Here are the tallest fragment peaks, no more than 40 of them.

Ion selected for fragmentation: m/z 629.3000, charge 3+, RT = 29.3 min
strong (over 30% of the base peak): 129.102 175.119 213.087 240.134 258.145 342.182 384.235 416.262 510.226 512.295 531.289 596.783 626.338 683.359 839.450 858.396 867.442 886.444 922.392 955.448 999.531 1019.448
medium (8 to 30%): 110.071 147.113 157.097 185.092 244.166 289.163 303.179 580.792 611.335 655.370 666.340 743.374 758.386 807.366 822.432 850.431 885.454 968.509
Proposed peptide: RQVQNGPSPDEM(ox)DIQR
Certainty: 99%
Alternatives: -
PTMs: oxidation on M12
Formula: C75H124N26O29S
Calculated mass: 1884.8748 Da
Precursor mass error: +1.8 ppm
Intensity explained: 62%
Protein's organism: Homo sapiens
Neutral mass: 1884.878 Da
Order not shown by the fragments: R1-V3, P7-S8, E11-M12
What each peak is: y1 at 175.12, y2 at 303.18, y3 at 416.26, y4 at 531.29, y6 at 807.37, y7 at 922.39, y8 at 1019.45, y8 2+ at 510.23, b3 at 384.24, b4 at 512.30, b5 at 626.34, b6 at 683.36, b6 2+ at 342.18, b8 at 867.44, y7-CH4SO at 858.40, y8-CH4SO at 955.45, a8 at 839.45, int PS-CO at 157.10, int PS at 185.09, int PD at 213.09

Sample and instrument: Sample source (organism): Homo sapiens. Sample conditions: clinical group: histologically normal; time: adult; material: CD8+ T cells; extract: SDS-PAGE gel protein fractionation; method: gel fractionation, LTQ Orbitrap Elite; fraction: 14. Ions fragmented via HCD.